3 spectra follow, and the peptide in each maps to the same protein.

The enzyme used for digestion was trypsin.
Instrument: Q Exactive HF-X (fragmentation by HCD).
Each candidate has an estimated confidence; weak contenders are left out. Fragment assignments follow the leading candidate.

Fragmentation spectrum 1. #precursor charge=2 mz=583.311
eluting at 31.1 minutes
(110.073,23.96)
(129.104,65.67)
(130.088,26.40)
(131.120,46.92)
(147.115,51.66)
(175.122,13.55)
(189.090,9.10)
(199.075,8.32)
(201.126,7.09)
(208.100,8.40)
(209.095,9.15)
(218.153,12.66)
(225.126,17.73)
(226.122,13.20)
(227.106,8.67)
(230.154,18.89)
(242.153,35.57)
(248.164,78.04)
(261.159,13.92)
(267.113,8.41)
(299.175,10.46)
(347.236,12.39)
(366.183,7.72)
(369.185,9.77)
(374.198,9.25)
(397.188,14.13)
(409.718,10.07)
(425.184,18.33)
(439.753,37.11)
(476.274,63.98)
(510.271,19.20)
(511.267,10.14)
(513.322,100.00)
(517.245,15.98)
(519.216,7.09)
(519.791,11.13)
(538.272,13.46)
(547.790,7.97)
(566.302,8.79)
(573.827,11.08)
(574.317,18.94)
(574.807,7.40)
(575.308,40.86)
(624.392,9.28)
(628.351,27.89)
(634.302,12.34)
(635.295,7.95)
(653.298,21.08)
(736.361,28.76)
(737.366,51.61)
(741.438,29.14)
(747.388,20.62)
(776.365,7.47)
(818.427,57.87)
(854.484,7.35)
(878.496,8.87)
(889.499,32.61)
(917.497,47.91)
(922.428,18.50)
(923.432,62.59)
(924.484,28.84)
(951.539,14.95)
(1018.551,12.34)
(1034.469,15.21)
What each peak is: 110.073 (imm. H) | 175.122 (y1) | 366.183 (int HLD) | 397.188 (a4) | 425.184 (b4) | 439.753 (y7^2+) | 510.271 (a5) | 513.322 (y4) | 538.272 (b5) | 547.790 (y9^2+) | 628.351 (y5) | 635.295 (b6-H2O) | 653.298 (b6) | 741.438 (y6) | 878.496 (y7)
Putative IDs:
* ASEHLDPIQR (99%)

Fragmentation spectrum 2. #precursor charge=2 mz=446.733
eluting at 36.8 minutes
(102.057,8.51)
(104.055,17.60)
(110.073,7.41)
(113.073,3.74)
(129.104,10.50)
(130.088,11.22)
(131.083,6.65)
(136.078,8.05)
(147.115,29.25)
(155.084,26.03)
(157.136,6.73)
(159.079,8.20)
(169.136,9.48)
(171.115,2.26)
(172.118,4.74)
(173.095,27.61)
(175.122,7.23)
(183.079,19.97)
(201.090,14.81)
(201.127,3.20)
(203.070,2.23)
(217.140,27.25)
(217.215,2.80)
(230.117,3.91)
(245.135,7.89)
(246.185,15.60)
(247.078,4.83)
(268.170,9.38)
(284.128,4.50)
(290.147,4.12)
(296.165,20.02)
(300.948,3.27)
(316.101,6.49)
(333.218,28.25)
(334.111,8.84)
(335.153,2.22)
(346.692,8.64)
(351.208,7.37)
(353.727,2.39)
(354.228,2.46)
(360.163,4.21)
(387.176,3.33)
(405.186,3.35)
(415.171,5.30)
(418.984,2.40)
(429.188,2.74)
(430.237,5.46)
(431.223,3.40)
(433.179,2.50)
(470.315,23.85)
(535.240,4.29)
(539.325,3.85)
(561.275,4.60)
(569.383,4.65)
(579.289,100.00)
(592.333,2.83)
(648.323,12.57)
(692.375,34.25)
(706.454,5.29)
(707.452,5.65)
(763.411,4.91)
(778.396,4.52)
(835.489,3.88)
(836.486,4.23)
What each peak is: 102.057 (a1) | 104.055 (imm. M) | 129.104 (y1-H2O) | 130.088 (y1-NH3) | 147.115 (y1) | 173.095 (a2) | 183.079 (b2-H2O) | 201.090 (b2) | 203.070 (int DS) | 217.140 (int LM-CO) | 245.135 (int LM) | 246.185 (y2) | 247.078 (int MD) | 290.147 (y5^2+) | 296.165 (b3-H2O) | 316.101 (int MDS-H2O) | 333.218 (y3) | 334.111 (int MDS) | 346.692 (y6^2+) | 360.163 (int LMD) | 430.237 (y4-H2O) | 431.223 (y4-NH3) | 433.179 (int MDSV) | 561.275 (y5-H2O) | 579.289 (y5) | 692.375 (y6) | 763.411 (y7)
Putative IDs:
* EALMDSVK (99%)

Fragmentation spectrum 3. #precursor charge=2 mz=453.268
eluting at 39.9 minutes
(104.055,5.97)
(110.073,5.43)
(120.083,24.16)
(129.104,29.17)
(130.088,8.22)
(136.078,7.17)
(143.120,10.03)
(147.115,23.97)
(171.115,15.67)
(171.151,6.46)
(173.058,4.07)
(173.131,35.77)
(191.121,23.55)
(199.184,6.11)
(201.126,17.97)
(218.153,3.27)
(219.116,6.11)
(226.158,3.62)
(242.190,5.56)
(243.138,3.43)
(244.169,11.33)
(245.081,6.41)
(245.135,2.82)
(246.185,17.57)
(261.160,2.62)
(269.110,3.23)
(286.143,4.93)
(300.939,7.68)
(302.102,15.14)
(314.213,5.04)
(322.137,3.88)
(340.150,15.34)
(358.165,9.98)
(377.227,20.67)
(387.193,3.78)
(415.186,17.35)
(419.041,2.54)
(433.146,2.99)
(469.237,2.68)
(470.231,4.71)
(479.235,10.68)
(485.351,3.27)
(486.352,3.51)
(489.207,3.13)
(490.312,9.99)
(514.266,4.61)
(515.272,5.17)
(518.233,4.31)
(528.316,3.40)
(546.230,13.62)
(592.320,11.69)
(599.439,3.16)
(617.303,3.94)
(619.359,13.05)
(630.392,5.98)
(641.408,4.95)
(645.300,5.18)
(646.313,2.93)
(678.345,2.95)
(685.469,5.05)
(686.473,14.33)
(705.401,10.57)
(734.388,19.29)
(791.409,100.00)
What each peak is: 104.055 (imm. M) | 129.104 (y1-H2O) | 130.088 (y1-NH3) | 147.115 (y1) | 173.131 (a2) | 201.126 (b2) | 261.160 (y2) | 314.213 (b3) | 479.235 (y4) | 592.320 (y5) | 641.408 (y6-CH4SO) | 705.401 (y6)
Putative IDs:
* SLLLAM[Oxidation]NK (99%)
Probably mixed in: IGDEIMVK (2+), giving 171.115 (b2) | 246.185 (y2) | 286.143 (b3) | 377.227 (y3) | 415.186 (b4) | 490.312 (y4) | 619.359 (y5) | 734.388 (y6) | 791.409 (y7)

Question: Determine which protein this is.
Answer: asparagine synthase (glutamine-hydrolyzing) (asnB, A0A1D2LRT6, Brochothrix thermosphacta).

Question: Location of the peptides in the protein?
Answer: SLLLAMNK (166-173), EALMDSVK (243-250), ASEHLDPIQR (458-467).

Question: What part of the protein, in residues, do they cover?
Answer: 26 of 633 amino acid residues (4%).